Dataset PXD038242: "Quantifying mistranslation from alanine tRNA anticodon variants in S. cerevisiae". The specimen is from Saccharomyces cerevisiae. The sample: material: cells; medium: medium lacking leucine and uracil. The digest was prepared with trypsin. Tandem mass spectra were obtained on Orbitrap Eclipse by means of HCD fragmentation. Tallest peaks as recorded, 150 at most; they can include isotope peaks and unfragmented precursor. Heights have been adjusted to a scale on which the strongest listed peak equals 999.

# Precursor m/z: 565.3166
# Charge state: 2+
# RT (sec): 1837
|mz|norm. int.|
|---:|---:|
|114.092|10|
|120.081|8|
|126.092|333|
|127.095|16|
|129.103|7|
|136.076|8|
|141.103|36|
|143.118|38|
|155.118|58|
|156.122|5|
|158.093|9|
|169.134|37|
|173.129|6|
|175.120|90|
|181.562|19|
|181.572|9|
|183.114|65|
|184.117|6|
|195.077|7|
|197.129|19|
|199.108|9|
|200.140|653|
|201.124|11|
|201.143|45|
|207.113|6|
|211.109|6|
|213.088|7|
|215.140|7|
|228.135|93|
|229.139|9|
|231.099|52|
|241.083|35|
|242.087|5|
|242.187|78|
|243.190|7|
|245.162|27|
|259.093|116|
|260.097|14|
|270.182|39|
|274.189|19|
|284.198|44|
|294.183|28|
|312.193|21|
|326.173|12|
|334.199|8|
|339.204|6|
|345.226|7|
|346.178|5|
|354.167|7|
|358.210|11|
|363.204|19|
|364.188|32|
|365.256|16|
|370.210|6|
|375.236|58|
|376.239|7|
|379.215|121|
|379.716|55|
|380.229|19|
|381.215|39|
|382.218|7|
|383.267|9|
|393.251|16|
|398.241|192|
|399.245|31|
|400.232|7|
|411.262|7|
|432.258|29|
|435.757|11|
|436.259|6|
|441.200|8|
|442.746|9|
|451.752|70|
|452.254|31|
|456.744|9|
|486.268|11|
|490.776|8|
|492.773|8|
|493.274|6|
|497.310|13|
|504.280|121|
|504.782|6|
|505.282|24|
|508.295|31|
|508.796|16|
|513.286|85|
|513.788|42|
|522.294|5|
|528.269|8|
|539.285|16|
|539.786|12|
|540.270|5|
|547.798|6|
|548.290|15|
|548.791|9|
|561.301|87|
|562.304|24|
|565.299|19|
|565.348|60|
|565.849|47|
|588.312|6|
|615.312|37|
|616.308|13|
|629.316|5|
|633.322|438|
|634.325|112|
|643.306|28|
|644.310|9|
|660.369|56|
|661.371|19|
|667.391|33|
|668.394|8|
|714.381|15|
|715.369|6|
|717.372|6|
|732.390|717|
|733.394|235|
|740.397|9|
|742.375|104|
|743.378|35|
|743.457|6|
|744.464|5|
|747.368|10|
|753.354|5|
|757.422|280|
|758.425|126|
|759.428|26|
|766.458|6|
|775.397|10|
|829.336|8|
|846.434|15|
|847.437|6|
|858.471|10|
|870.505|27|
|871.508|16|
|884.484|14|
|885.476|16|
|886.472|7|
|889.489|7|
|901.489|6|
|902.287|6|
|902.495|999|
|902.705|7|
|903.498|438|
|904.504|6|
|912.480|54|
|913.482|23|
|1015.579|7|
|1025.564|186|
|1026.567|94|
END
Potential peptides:
1. NIK(+42.01)VEETVR (confidence 99%)
Modified residues: acetylation on K3
Chemical formula: C48H84N14O17
Theoretical neutral mass: 1128.6139 Da
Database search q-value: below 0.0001
Protein: Coatomer subunit alpha (COP1, P53622)
Order not fixed by the main ion series: none
Assignments: 902.495 is y_7, 732.390 is y_6, 200.140 is a_2, 633.322 is y_5, 903.498 is y_7 isotope, 126.092 is Imm-K(ac)-NH3, 733.394 is y_6 isotope, 398.241 is b_3, 504.280 is y_4, 259.093 is internal EE, 634.325 is y_5 isotope, 228.135 is b_2, 175.120 is y_1, 242.187 is internal K(+42.01)V-CO, 451.752 is y_7++, 183.114 is internal TV-H2O, 375.236 is y_3, 231.099 is internal ET, 201.143 is a_2 isotope, 284.198 is internal IK(+42.01), 381.215 is b_3-NH3, 270.182 is internal K(+42.01)V, 143.118 is Imm-K(ac), 615.312 is y_5-H2O, 241.083 is internal EE-H2O, 508.295 is y_8++, 452.254 is y_7++ isotope, 399.245 is b_3 isotope, 505.282 is y_4 isotope, 380.229 is b_3-H2O, 274.189 is y_2, 885.476 is y_7-NH3, 127.095 is Imm-K(ac)-NH3 isotope, 508.796 is y_8++ isotope, 714.381 is y_6-H2O, 884.484 is y_7-H2O, 260.097 is internal EE isotope, 497.310 is b_4, 201.124 is internal TV, 486.268 is y_4-H2O, 358.210 is y_3-NH3, 158.093 is y_1-NH3, 442.746 is y_7-H2O++, 383.267 is internal IK(+42.01)V, 229.139 is b_2 isotope, 528.269 is internal K(+42.01)VEE, 243.190 is internal K(+42.01)V-CO isotope, 213.088 is internal ET-H2O, 1015.579 is y_8, 376.239 is y_3 isotope, 886.472 is y_7-NH3 isotope, 382.218 is b_3-NH3 isotope, 211.109 is b_2-NH3, 715.369 is y_6-NH3, 904.504 is y_7 2nd isotope, 173.129 is internal TV-CO, 184.117 is internal TV-H2O isotope, 242.087 is internal EE-H2O isotope